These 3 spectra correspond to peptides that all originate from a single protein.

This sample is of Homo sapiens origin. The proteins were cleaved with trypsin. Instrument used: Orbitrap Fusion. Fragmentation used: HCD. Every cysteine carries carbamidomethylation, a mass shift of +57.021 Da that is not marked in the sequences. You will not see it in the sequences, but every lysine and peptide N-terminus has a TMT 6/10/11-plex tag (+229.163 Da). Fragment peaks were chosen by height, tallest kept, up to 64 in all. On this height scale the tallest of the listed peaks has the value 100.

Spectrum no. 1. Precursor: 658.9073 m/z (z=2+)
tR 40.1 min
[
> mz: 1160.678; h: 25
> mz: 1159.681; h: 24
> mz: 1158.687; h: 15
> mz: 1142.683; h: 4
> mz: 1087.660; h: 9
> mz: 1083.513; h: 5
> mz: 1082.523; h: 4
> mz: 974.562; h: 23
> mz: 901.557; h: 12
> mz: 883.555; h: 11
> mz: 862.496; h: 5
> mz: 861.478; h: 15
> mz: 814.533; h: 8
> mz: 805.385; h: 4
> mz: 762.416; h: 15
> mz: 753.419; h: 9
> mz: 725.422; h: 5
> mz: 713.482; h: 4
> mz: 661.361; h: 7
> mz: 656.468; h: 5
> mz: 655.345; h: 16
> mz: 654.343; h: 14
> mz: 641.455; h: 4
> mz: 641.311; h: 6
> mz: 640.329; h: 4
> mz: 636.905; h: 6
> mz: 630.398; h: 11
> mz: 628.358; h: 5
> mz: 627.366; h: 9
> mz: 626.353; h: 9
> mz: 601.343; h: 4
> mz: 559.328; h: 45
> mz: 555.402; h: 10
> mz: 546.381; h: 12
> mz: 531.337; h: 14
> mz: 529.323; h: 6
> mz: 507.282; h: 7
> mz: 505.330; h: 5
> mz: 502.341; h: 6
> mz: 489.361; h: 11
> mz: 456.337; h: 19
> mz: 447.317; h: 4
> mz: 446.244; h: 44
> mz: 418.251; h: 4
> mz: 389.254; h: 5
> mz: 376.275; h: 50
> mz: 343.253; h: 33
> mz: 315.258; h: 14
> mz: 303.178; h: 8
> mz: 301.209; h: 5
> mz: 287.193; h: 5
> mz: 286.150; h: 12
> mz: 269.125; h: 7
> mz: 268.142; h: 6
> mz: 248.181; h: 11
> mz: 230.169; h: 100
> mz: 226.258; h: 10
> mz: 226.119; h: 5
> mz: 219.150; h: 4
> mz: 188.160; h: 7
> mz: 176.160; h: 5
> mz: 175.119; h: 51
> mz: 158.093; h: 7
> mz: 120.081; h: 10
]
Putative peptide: LIVTGTSIQR, probability 0.99
Peaks accounted for: 158.093 [y1-NH3], 175.119 [y1], 230.169 [tag ion], 286.150 [y2-NH3], 303.178 [y2], 315.258 [a1], 343.253 [b1], 456.337 [b2], 555.402 [b3], 661.361 [y6], 713.482 [b5], 762.416 [y7], 814.533 [b6], 861.478 [y8], 883.555 [b7-H2O], 901.557 [b7], 974.562 [y9], 1142.683 [b9]

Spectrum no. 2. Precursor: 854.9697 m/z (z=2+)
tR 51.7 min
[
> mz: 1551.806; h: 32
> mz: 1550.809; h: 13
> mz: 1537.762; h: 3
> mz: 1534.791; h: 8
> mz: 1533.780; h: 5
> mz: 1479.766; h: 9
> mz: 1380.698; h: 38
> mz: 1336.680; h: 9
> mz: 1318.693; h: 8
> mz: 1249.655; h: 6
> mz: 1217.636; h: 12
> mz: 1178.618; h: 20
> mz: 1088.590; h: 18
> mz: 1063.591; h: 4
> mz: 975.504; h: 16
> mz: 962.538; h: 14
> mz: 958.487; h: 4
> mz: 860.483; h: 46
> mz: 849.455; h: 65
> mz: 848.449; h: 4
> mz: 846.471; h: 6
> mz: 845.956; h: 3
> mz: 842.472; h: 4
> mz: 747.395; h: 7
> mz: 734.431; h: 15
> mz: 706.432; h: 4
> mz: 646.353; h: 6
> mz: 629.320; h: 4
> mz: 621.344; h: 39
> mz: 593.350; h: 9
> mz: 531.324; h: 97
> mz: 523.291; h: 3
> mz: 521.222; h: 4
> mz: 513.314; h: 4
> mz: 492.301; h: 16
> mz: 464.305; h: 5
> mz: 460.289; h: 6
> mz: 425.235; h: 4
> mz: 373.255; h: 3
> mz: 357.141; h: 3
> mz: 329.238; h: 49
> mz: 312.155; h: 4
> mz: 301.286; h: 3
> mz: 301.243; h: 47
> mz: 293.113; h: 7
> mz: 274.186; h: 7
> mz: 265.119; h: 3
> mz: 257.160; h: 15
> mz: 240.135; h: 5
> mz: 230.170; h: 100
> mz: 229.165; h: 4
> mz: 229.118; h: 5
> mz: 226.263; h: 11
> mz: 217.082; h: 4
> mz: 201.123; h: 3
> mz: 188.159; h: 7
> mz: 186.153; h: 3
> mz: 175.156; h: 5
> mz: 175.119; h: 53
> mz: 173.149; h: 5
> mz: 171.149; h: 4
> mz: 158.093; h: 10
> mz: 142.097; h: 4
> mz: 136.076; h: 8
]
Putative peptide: VYEIDITDASVVR, probability 0.99
Peaks accounted for: 136.076 [imm. Y], 158.093 [y1-NH3], 175.119 [y1], 201.123 [int. ID-CO], 217.082 [int. TD], 229.118 [int. ID], 230.170 [tag ion], 257.160 [y2-NH3], 265.119 [int. YE-CO], 274.186 [y2], 293.113 [int. YE], 301.243 [a1], 329.238 [b1], 373.255 [y3], 460.289 [y4], 464.305 [a2], 492.301 [b2], 513.314 [y5-H2O], 521.222 [int. YEID], 531.324 [y5], 593.350 [a3], 621.344 [b3], 629.320 [y6-NH3], 646.353 [y6], 706.432 [a4], 734.431 [b4], 747.395 [y7], 842.472 [y8-H2O], 845.956 [prec-H2O++], 849.455 [b5], 860.483 [y8], 958.487 [y9-NH3], 962.538 [b6], 975.504 [y9], 1063.591 [b7], 1088.590 [y10], 1178.618 [b8], 1217.636 [y11], 1249.655 [b9], 1336.680 [b10], 1380.698 [y12]

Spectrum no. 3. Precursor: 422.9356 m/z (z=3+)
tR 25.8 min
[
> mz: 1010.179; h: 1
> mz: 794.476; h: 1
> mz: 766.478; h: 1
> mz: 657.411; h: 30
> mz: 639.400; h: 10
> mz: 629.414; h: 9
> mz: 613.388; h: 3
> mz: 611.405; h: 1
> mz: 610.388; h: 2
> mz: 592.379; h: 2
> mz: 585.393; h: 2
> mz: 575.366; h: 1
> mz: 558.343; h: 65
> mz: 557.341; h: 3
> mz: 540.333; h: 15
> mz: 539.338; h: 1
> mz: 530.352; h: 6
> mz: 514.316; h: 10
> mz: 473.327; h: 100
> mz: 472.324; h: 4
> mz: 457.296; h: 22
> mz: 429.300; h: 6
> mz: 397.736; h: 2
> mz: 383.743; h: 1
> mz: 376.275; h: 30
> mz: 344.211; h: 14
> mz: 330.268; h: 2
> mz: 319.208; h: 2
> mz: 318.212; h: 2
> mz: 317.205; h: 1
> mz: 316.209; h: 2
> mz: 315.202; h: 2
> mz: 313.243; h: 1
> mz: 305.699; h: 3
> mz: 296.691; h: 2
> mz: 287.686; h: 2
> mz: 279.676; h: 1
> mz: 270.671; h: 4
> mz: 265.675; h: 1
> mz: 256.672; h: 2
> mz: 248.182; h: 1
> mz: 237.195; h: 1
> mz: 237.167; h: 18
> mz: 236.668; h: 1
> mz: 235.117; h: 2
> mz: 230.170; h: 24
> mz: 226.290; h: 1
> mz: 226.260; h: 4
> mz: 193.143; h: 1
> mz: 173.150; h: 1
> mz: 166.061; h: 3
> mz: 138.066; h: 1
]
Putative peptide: NLTVHPK, probability 0.99
Peaks accounted for: 230.170 [tag ion], 235.117 [int. HP], 237.167 [y2++], 305.699 [y3++], 344.211 [b1], 376.275 [y1], 397.736 [b5++], 429.300 [a2], 457.296 [b2], 473.327 [y2], 530.352 [a3], 540.333 [b3-H2O], 558.343 [b3], 592.379 [y3-H2O], 610.388 [y3], 629.414 [a4], 639.400 [b4-H2O], 657.411 [b4], 766.478 [a5], 794.476 [b5]

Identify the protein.
WD repeat-containing protein 70 (WDR70, Q9NW82).

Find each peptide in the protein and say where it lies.
NLTVHPK (362-368), LIVTGTSIQR (437-446), VYEIDITDASVVR (464-476).

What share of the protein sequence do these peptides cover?
Coverage by residue: 30 of 654 (5%).